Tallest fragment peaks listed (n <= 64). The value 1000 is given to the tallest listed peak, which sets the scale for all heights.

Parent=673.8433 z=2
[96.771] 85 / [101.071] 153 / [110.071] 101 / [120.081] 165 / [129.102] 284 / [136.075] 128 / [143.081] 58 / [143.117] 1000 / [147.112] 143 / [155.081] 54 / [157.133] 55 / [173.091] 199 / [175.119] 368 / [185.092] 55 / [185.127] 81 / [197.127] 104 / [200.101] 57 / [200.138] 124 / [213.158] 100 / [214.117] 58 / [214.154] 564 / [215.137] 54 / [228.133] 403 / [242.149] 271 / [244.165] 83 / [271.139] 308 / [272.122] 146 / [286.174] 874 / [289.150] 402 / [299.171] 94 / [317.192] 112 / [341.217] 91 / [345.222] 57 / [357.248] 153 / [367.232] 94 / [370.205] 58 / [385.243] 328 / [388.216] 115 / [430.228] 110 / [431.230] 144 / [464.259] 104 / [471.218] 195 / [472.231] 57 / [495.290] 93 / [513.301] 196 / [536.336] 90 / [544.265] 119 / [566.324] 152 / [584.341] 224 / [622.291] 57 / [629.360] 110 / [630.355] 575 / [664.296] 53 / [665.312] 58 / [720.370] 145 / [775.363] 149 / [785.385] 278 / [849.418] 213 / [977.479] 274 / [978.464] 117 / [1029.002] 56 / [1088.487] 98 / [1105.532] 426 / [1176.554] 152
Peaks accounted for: 101.071 (Q immonium), 120.081 (F immonium), 143.117 (a1), 175.119 (y1), 214.154 (a2), 242.149 (b2), 317.192 (y3), 370.205 (b3), 464.259 (y4), 544.265 (y9-H2O²⁺), 720.370 (y6), 849.418 (y7), 977.479 (y8), 1105.532 (y9), 1176.554 (y10)
Assignment: (+57.02)-LAQQEQQFAAR (likely, 70%)
Observed mass: 1345.672 Da

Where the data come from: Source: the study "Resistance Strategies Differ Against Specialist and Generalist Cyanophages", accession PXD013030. Experimental condition: organism: Synechococcus; treatment: cyanophage infection. Protease: trypsin. The mass spectrometer used was Q Exactive, with HCD as the fragmentation method.